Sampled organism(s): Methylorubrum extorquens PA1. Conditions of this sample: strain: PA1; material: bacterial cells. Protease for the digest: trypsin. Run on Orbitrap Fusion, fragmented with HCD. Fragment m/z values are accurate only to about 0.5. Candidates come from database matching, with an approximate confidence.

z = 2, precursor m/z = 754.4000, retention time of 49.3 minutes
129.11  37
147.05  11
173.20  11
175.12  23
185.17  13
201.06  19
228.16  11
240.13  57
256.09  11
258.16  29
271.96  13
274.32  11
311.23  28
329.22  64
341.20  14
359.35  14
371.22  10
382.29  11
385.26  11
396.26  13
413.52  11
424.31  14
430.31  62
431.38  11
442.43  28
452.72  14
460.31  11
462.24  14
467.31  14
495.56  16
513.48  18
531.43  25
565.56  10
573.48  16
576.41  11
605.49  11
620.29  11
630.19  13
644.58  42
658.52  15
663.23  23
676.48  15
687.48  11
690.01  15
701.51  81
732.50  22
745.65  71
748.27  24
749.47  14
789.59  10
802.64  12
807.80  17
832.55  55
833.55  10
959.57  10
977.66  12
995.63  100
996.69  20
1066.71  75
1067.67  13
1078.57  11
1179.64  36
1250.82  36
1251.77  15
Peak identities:
- y1 +R, 175.12
- y4 +PGT, 430.31
- y5 +T, 531.43
- y6 +L, 644.58
- y7 +G, 701.51
- y8 +M, 832.55
- y9 +Y, 995.63
- y10 +A, 1066.71
- y11 +L, 1179.64
- y12 +A, 1250.82
- y13²⁺ +K, 690.01
- b3 +EKA, 329.22
- b4 +L, 442.43
- b5 +A, 513.48
- b6 +Y, 676.48
- b9 +MGL, 977.66
- b10 +T, 1078.57
- b3-H2O, 311.23
- b4-H2O, 424.31
- b6-H2O, 658.52
- b7-H2O, 789.59
- b9-H2O, 959.57
- precursor-H2O²⁺, 745.65
- y4 iso1, 431.38
- y8 iso1, 833.55
- y9 iso1, 996.69
- y10 iso1, 1067.67
- y12 iso1, 1251.77
Ranked matches:
  EKALAYMGLTPGTR | secure, 99%
Bonds covered: 11 of 13 | Residues the ladder does not order: P11-T13